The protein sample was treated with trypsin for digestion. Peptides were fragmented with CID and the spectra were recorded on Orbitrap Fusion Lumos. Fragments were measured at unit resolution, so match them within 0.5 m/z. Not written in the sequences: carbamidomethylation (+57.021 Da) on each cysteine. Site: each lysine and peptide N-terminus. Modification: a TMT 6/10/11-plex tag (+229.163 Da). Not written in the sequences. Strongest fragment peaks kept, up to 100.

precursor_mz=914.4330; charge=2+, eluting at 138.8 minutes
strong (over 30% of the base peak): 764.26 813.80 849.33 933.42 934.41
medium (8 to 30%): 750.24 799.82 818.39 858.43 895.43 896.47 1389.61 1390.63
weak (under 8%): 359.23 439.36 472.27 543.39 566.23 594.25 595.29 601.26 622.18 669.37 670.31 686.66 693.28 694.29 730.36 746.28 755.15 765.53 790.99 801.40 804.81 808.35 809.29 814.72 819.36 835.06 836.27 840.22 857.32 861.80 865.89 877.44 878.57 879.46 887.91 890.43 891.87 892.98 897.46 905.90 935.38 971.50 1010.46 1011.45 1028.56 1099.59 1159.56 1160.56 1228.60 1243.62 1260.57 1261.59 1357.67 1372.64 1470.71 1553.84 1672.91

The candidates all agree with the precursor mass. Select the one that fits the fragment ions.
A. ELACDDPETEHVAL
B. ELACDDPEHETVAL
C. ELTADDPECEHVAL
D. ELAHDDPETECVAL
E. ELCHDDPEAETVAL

Option A: ELACDDPETEHVAL. Matched b and y ions: 15 for A, 12 for B, 10 for C, 6 for D and 5 for E.

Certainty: very high
Annotation: 439.36 (y4) | 669.37 (y6) | 895.43 (y8) | 1010.46 (y9) | 472.27 (b2) | 818.39 (b5) | 933.42 (b6) | 1159.56 (b8) | 1260.57 (b9) | 1389.61 (b10) | 764.26 (b11++) | 813.80 (b12++) | 849.33 (b13++)